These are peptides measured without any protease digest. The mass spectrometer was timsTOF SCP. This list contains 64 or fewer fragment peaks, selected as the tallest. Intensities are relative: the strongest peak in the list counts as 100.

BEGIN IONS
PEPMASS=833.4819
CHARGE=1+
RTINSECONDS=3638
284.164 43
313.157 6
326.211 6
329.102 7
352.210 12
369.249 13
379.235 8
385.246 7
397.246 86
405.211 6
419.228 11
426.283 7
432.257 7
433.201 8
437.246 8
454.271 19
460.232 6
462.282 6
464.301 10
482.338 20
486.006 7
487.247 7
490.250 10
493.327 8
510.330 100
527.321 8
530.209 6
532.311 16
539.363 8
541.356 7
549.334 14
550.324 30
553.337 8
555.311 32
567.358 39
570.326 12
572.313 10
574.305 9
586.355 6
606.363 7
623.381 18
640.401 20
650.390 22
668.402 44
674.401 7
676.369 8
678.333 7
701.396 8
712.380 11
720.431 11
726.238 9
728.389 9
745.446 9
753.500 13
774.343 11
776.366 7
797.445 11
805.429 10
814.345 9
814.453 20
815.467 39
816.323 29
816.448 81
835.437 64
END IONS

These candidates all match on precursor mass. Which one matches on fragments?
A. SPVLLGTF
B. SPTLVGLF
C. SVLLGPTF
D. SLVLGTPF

A, which is SPVLLGTF. Matched b and y ions: 7 for A, 2 for B, 2 for C and 1 for D.

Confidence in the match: 99%
Peak assignments:
437.246 y4
550.324 y5
284.164 b3
397.246 b4
510.330 b5
567.358 b6
668.402 b7
419.228 y4-H2O
532.311 y5-H2O
379.235 b4-H2O
549.334 b6-H2O
650.390 b7-H2O
369.249 a4
482.338 a5
539.363 a6
640.401 a7
815.467 parent-H2O
816.448 parent-NH3
385.246 int(LLGT)